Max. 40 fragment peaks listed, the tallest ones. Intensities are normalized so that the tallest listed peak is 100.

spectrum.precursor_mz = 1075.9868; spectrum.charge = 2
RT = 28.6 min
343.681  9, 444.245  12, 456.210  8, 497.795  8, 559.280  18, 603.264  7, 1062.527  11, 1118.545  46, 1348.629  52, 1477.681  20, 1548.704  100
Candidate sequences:
#1 SEVSAEAETEGGSSTAVDEAPK [90%]
PTMs: none; Theoretical neutral mass: 2149.9499 Da; Bonds covered: 6 of 21; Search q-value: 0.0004; Measured neutral mass: 2149.959 Da; Peptide ends: one end was not made by the enzyme; Residues the ladder does not order: S1-E6, T9-E10, G11-V17, E19-K22
Assignments: y4+ 444.25, y5+ 559.28, y12+ 1118.55, y14+ 1348.63, y15+ 1477.68, y16+ 1548.70, b6+ 603.26, b5-H2O+ 456.21

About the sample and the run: The sample derives from Arabidopsis thaliana. Sample details: strain: Col-0; time: 2.5 weeks growth; medium: soil, 16 hour photoperiod. Cleavage enzyme: trypsin. Measured on Q Exactive.